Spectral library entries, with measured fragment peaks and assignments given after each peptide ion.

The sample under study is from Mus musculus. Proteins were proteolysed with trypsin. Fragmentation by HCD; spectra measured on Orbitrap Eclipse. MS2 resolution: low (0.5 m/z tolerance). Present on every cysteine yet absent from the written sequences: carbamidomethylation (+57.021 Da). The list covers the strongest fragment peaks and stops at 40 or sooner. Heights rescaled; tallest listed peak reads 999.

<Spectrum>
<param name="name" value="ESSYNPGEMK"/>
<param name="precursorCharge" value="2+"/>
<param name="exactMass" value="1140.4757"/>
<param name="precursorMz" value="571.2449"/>
<m_z>199.15 244.17 277.26 278.14 284.13 294.22 295.22 296.28 400.17 402.93 407.17 424.18 425.22 457.30 458.23 512.22 512.97 513.87 518.91 533.32 538.53 539.24 543.26 544.48 553.36 554.36 555.41 561.31 596.69 675.43 686.21 688.00 827.53 832.31 838.46 849.23 915.44 925.45 927.45 963.62</m_z>
<intensity>142 240 103 302 111 72 92 150 73 72 80 75 116 109 120 71 110 123 114 95 130 86 86 88 572 999 132 699 69 223 82 69 127 74 83 82 89 193 70 70</intensity>
<label>"b2-H2O" "" "" "y2" "" "" "" "" "" "" "y3" "" "" "" "" "" "" "" "" "" "" "" "y5-H2O" "" "" "" "" "y5" "" "y6" "" "" "" "" "y7" "" "" "y8" "" ""</label>
</Spectrum>
Est. probability: 99%